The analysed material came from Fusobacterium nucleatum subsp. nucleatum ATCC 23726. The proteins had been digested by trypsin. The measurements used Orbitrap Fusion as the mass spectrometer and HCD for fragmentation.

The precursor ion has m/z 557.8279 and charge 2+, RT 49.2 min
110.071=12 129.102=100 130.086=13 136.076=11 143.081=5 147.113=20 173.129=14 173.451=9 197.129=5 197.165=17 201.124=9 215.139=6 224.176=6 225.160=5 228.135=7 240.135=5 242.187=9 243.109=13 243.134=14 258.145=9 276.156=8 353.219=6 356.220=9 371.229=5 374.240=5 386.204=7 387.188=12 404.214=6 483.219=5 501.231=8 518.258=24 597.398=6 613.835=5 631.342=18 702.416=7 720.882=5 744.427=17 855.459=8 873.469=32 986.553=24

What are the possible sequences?
#1 KLELLNQEK [very high]

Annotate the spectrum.
  129.102 y1-H2O
  130.086 y1-NH3
  147.113 y1
  215.139 int. LE-CO
  224.176 b2-H2O
  225.160 b2-NH3
  228.135 int. LN
  242.187 b2
  243.109 int. NQ
  243.134 int. LE
  258.145 y2-H2O
  276.156 y2
  353.219 b3-H2O
  356.220 int. LEL
  371.229 b3
  386.204 y3-H2O
  387.188 y3-NH3
  404.214 y3
  501.231 y4-NH3
  518.258 y4
  597.398 b5
  631.342 y5
  744.427 y6
  855.459 y7-H2O
  873.469 y7
  986.553 y8

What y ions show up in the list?
y1, y2, y3, y4, y5, y6, y7 and y8.